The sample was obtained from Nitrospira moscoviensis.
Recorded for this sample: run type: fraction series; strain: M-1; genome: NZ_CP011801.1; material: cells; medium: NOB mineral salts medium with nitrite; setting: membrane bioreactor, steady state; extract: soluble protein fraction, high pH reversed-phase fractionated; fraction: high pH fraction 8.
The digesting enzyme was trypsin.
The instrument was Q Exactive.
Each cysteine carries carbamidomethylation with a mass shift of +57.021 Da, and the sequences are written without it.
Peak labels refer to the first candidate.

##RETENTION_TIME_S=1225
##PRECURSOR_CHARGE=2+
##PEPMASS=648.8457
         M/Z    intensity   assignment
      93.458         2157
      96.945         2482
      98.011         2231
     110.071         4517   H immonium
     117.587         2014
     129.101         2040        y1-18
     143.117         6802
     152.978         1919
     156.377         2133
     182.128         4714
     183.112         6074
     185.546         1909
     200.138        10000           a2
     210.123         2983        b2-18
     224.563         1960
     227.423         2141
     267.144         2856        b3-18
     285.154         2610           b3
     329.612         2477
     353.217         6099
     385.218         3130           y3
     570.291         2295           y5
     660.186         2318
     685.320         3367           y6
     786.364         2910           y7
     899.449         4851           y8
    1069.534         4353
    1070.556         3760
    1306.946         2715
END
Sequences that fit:
1. QVGIITDNAHTK (99%)
Mods: none
Chemical formula: C55H93N17O19
Theoretical neutral mass: 1295.6834 Da
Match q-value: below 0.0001
Taxon: Nitrospira moscoviensis
Observed mass: 1295.677 Da